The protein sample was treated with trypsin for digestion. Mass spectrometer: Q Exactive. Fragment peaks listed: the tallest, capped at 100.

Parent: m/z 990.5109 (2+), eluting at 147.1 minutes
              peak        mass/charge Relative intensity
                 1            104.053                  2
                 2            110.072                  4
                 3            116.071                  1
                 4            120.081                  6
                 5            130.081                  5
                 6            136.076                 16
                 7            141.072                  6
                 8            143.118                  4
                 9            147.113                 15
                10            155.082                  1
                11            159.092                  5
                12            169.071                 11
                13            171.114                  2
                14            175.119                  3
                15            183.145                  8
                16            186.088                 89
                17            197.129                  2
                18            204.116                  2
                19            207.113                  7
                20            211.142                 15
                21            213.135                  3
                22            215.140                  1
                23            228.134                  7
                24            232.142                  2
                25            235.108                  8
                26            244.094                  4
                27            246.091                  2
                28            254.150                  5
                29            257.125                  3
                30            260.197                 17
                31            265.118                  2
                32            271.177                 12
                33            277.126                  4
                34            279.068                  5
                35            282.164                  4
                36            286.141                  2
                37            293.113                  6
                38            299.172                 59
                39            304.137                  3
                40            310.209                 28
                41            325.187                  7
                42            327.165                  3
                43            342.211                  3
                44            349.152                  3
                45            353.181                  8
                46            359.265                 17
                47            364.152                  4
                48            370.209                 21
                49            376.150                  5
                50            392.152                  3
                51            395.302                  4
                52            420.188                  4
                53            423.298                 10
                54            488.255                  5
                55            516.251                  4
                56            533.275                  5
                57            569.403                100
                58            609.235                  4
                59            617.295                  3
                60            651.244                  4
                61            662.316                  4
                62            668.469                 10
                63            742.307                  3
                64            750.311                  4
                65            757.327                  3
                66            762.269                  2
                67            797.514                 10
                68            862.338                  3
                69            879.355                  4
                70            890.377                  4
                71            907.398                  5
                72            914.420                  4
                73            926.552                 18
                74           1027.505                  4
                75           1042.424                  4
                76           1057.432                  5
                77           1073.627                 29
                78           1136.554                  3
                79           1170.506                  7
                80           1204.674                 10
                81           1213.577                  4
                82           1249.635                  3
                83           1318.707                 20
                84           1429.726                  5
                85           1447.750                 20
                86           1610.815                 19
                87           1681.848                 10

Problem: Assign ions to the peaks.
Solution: 147.113 is y1 +K | 260.197 is y2 +I | 359.265 is y3 +V | 569.403 is y5 +PI | 668.469 is y6 +V | 797.514 is y7 +E | 926.552 is y8 +E | 1073.627 is y9 +F | 1204.674 is y10 +M | 1318.707 is y11 +N | 1447.750 is y12 +E | 1610.815 is y13 +Y | 1681.848 is y14 +A | 186.088 is b2 +AN | 299.172 is b3 +I | 370.209 is b4 +A | 533.275 is b5 +Y | 662.316 is b6 +E | 907.398 is b8 +NM | 353.181 is b4-NH3 | 516.251 is b5-NH3 | 890.377 is b8-NH3 | 271.177 is a3 | 197.129 is internal-VP | 207.113 is internal-AY-CO | 211.142 is internal-PI | 228.134 is internal-NI | 235.108 is internal-AY | 244.094 is internal-EN | 246.091 is internal-NM | 265.118 is internal-YE-CO | 293.113 is internal-YE | 364.152 is internal-AYE | 423.298 is internal-PIVI | 104.053 is M immonium | 120.081 is F immonium | 136.076 is Y immonium

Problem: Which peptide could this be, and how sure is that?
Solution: ANIAYENMFEEVPIVIK, firm, 99%